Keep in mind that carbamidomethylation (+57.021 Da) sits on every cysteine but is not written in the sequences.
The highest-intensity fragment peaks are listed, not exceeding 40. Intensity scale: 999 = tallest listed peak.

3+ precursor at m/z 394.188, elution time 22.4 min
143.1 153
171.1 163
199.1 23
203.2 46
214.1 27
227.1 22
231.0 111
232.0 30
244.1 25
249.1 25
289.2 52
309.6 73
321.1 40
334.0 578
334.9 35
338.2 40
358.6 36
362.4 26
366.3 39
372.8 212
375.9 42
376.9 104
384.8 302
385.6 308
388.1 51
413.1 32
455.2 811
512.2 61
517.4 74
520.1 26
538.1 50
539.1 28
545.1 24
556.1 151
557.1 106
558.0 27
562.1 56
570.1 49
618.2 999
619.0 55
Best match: FM[Oxidation]QM[Oxidation]VVEHK (prob. 90%)
Modified residues: oxidation on M2 and oxidation on M4 | Molecular formula: C51H81N13O15S2 | Monoisotopic mass: 1179.5417 Da | Intensity explained: 12% | Backbone bonds with an ion: 4 of 8 | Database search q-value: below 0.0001 | From protein: Xylose isomerase (xylA, Q7A9X4) | Position in protein: 212-220 | Organism: Escherichia coli | Measured neutral mass: 1179.542 Da
Assignments: {"y2 2+": 143.1, "y3": 413.1, "y4": 512.2, "y8 2+": 517.4, "b6 2+": 384.8}

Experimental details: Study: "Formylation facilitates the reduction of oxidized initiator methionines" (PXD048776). The analysed material came from Escherichia coli. Conditions of this sample: method: C18 nanoLC, Orbitrap Fusion Lumos, positive mode, DDA CID. Enzyme used for proteolysis: trypsin. Ion dissociation was performed by CID. The fragment scans are low resolution (about ±0.5 m/z).